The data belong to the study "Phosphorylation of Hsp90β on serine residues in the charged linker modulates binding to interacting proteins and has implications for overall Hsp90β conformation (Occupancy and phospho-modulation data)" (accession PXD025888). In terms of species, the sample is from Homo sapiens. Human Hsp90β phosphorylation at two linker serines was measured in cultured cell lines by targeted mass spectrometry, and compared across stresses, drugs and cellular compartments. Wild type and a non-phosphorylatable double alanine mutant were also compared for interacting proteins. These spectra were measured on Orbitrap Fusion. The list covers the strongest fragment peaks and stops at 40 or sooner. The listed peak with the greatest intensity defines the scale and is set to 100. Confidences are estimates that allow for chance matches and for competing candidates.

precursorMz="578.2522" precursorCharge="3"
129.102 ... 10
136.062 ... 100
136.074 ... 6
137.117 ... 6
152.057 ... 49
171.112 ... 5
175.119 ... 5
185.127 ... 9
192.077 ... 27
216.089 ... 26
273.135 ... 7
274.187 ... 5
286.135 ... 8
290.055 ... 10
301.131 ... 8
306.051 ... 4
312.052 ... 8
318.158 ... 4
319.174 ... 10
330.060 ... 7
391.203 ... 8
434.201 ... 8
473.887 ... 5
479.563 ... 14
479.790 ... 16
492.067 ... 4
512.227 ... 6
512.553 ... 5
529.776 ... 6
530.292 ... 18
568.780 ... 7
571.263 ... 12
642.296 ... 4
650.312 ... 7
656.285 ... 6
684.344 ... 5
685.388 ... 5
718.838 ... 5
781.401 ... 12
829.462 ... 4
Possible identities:
* TPHYGSQT[Phospho]PLHDGSR (0.70)
* TPHYGS[Phospho]QTPLHDGSR (0.25)
Protein's organism: Homo sapiens | Measured neutral mass: 1731.735 Da
Assigned peaks under the best match: imm(Y) (136.074); a2 (171.112); y1 (175.119); y5^2 (286.135); b3-H2O (318.158); y3 (319.174); y7^2 (391.203); y4 (434.201); y13^3 (512.227); y13^3 iso1 (512.553); y11-H3PO4^2 (568.780); y5 (571.263); y12-H3PO4^2 (650.312); y6 (684.344); y13-H3PO4^2 (718.838); y7 (781.401)